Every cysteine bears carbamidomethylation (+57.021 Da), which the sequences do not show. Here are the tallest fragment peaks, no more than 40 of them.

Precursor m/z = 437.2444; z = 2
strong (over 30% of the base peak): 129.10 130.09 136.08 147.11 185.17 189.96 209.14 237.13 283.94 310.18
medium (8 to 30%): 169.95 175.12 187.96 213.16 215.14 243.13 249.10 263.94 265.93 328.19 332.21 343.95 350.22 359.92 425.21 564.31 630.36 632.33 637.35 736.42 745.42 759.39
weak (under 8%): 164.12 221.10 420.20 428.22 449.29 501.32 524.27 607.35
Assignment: HVIVDYK
Probability correct: 99%
Modifications: none
Formula: C41H64N10O11
Error: -1.6 ppm
Intensity explained: 67%
Bond coverage: 6 of 6
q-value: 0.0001
Measured neutral mass: 872.474 Da
Explained peaks: y1-H2O (129.10) | y1-NH3 (130.09) | immonium Y (136.08) | y1 (147.11) | internal-VI-CO (185.17) | a2 (209.14) | internal-VI (213.16) | b2 (237.13) | y2 (310.18) | internal-IVD (328.19) | b3-H2O (332.21) | b3 (350.22) | y3 (425.21) | b4 (449.29) | y4 (524.27) | b5 (564.31) | y5 (637.35) | y6 (736.42)

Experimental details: Sample details: organism: Metallosphaera javensis; material: whole cells; treatment: none (host monoculture). enzyme=trypsin. MS/MS on Orbitrap Exploris 480, fragmentation by HCD.